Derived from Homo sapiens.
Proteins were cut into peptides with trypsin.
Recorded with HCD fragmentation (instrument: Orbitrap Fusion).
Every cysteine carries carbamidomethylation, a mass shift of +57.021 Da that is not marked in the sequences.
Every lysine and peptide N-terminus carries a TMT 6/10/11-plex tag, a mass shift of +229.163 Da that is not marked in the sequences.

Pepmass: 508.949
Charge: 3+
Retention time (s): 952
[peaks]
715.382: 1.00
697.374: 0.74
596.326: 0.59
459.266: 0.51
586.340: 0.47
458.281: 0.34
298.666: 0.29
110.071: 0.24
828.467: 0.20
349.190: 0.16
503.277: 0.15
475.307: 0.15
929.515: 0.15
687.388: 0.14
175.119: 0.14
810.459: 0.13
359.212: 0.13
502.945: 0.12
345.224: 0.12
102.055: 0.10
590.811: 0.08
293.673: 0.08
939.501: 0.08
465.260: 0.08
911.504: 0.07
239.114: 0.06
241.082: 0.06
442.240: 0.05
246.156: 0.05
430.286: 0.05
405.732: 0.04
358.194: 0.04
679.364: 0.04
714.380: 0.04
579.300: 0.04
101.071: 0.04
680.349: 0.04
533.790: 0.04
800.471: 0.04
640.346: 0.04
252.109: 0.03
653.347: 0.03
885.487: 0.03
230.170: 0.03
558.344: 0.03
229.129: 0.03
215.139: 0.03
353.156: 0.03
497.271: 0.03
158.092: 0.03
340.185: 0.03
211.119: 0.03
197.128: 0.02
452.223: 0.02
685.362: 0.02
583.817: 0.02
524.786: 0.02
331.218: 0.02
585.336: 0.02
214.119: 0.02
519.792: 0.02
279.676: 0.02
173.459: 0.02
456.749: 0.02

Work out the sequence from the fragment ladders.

The precursor at m/z 508.949, charge 3+, has a neutral mass of 1523.825 Da.

In the y series, reading runs from the C-terminus and begins at water plus a proton (19.018):
y1 175.119: +156.101 = R
y2 246.156: +71.037 = A
y3 345.224: +99.068 = V
y4 459.266: +114.042 = N
y5 596.326: +137.060 = H
y6 697.374: +101.048 = T
y7 810.459: +113.085 = L/I
y8 939.501: +129.042 = E
Remaining mass between the last y ion and MH+: 585.33 = a gap (residues unknown)

With a proton (1.007) as the starting point, the b ladder from the N-terminus reads:
b1 359.212: +358.205 = E with the terminal +229.16
b2 458.281: +99.069 = V
b3 586.340: +128.059 = Q
b4 715.382: +129.042 = E
b5 828.467: +113.085 = L/I
b6 929.515: +101.048 = T

The matched peptide reads EVQEITHNVAR and has a calculated mass of 1523.826 Da. The mass differences alone cannot distinguish L from I.

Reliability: near certain
Identified fragments: 175.119 -> y1, 246.156 -> y2, 345.224 -> y3, 459.266 -> y4, 596.326 -> y5, 298.666 -> y5^2, 697.374 -> y6, 349.190 -> y6^2, 810.459 -> y7, 405.732 -> y7^2, 939.501 -> y8, 583.817 -> y10^2, 359.212 -> b1, 458.281 -> b2, 586.340 -> b3, 715.382 -> b4, 828.467 -> b5, 929.515 -> b6, 533.790 -> b7^2, 590.811 -> b8^2, 640.346 -> b9^2, 158.092 -> y1-NH3, 229.129 -> y2-NH3, 442.240 -> y4-NH3, 579.300 -> y5-NH3, 679.364 -> y6-H2O, 680.349 -> y6-NH3, 340.185 -> y6-H2O^2, 911.504 -> b6-H2O, 524.786 -> b7-H2O^2, 331.218 -> a1, 430.286 -> a2, 558.344 -> a3, 687.388 -> a4, 800.471 -> a5, 502.945 -> precursor-H2O^3, 503.277 -> precursor-NH3^3, 197.128 -> int IT-H2O, 211.119 -> int TH-CO, 214.119 -> int NV, 215.139 -> int IT, 239.114 -> int TH, 252.109 -> int HN, 353.156 -> int THN, 452.223 -> int THNV, 101.071 -> immonium Q, 102.055 -> immonium E, 110.071 -> immonium H, 230.170 -> intact tag